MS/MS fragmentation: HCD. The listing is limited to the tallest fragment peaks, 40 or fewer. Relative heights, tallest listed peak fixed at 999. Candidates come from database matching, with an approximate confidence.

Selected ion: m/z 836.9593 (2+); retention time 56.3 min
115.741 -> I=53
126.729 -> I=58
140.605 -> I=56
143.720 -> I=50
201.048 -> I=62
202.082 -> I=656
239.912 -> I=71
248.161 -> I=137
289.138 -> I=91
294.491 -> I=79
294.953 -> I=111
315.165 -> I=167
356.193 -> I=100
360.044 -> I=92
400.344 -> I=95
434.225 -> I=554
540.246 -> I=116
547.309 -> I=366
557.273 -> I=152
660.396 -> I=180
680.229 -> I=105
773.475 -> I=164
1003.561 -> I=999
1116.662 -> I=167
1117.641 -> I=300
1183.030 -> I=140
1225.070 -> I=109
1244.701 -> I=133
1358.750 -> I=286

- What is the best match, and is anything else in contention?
  - SNINQITEIILGETK | very high

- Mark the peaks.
  b2 at 202.082; y2 at 248.161; b3 at 315.165; int. INQ at 356.193; y4 at 434.225; b5-17 at 540.246; y5 at 547.309; b5 at 557.273; y6 at 660.396; y7 at 773.475; y9 at 1003.561; y10 at 1116.662; y11 at 1244.701; y12 at 1358.750

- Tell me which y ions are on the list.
  y2, y4, y5, y6, y7, y9, y10, y11 and y12.

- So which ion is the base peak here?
  m/z 1003.561 is identified as y9, representing the last 9 residues (TEIILGETK), charge 1+.

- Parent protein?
  Tribbles homolog 2 (TRIB2, Q92519), residues 111 to 125.

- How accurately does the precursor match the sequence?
  The mass error is -0.2 ppm, as the calculated m/z is 836.9594.